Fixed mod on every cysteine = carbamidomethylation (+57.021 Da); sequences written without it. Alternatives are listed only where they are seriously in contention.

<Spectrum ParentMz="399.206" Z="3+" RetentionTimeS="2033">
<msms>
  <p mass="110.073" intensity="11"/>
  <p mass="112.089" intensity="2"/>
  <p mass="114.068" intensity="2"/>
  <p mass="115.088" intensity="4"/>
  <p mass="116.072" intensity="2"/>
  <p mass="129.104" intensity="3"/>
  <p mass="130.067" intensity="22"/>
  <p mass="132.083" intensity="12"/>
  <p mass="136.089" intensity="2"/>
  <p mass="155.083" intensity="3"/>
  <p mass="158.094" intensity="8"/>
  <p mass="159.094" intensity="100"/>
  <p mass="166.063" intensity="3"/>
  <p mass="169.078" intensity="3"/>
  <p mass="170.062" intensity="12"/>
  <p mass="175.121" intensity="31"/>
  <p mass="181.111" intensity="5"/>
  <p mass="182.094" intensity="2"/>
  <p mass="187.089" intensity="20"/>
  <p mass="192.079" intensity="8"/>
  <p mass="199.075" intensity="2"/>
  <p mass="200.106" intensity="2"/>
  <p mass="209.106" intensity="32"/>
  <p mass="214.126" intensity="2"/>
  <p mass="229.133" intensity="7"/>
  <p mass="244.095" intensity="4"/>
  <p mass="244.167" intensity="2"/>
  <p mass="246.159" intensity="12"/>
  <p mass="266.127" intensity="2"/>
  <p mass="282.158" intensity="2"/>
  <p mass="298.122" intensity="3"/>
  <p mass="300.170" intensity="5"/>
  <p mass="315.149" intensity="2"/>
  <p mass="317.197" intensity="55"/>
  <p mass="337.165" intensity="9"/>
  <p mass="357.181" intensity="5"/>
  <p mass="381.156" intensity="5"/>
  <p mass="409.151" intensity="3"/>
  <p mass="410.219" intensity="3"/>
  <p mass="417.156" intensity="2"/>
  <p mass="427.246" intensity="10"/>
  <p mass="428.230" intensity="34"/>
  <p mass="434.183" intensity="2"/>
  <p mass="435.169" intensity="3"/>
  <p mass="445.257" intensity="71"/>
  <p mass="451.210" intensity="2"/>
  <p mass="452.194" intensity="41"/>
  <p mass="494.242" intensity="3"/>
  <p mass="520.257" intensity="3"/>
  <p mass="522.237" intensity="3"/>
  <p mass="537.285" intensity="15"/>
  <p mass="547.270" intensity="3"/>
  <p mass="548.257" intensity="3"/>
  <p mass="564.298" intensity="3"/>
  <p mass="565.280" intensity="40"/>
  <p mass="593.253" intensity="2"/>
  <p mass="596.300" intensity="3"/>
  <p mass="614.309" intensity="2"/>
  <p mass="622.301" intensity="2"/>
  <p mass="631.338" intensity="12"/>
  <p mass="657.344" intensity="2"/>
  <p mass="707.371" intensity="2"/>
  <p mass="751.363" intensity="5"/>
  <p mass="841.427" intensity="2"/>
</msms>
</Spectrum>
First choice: AHQN(+0.98)LWQAAR
How sure: strong
Alternatives: none close
Modifications: deamidation on N4; Share of listed intensity explained: 79%; From protein: Interleukin-17 receptor C (IL17RC, Q8NAC3); Precursor neutral mass: 1194.596 Da; Order not fixed by the main ion series: A1-H2
Fragment assignments: 110.073 imm(H) | 112.089 imm(R-NH3) | 158.094 y1-NH3+ | 159.094 imm(W) | 175.121 y1+ | 181.111 a2+ | 200.106 QA internal | 209.106 b2+ | 229.133 y2-NH3+ | 244.095 QN(+0.98) internal | 246.159 y2+ | 266.127 HQ internal | 300.170 y3-NH3+ | 315.149 WQ internal | 317.197 y3+ | 337.165 b3+ | 357.181 QN(+0.98)L internal | 381.156 HQN(+0.98) internal | 427.246 y4-H2O+ | 428.230 y4-NH3+ | 434.183 b4-H2O+ | 435.169 b4-NH3+ | 445.257 y4+ | 452.194 b4+ | 494.242 HQN(+0.98)L internal | 537.285 a5+ | 547.270 b5-H2O+ | 548.257 b5-NH3+ | 565.280 b5+ | 614.309 y5-NH3+ | 631.338 y5+ | 751.363 b6+

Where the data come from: Organism(s): Homo sapiens. Digestion protease: trypsin. These are HCD spectra.